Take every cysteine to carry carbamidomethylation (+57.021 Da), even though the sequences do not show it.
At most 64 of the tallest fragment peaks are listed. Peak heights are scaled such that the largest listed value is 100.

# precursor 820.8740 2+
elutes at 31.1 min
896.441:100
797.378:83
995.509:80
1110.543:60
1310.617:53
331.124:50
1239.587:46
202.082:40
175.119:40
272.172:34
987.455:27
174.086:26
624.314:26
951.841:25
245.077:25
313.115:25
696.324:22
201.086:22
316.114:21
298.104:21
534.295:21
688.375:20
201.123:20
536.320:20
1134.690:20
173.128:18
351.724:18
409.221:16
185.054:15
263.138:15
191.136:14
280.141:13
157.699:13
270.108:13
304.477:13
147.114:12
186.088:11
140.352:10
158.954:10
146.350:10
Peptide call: NSEAEDVVTGTEYAR (prob. 99%)
Modifications: none | Formula: C67H105N19O29 | Calculated mass: 1639.7326 Da | Matched intensity: 69% | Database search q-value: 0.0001 | Organism: Madurella mycetomatis | Neutral mass: 1639.733 Da
Fragment matches: 173.13: internal VT-CO; 174.09: a2; 175.12: y1; 185.05: b2-NH3; 201.09: internal EA; 201.12: internal VT; 202.08: b2; 245.08: internal ED; 298.10: internal AED-H2O; 313.12: b3-H2O; 316.11: internal AED; 331.12: b3; 409.22: y3; 696.32: y6; 797.38: y7; 896.44: y8; 995.51: y9; 1110.54: y10; 1239.59: y11; 1310.62: y12

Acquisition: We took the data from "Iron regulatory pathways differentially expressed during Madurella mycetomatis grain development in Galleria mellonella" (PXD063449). Organism: Madurella mycetomatis. Experimental condition: strain: MM55; material: mycelia; treatment: iron limitation; time: 7 days; medium: iron-deplete yeast nitrogen base with glucose and glutamine, pH 6.5; extract: SDS lysate, FASP tryptic digest. Peptides were generated by digestion with trypsin. The measurements used Q Exactive as the mass spectrometer and HCD for fragmentation.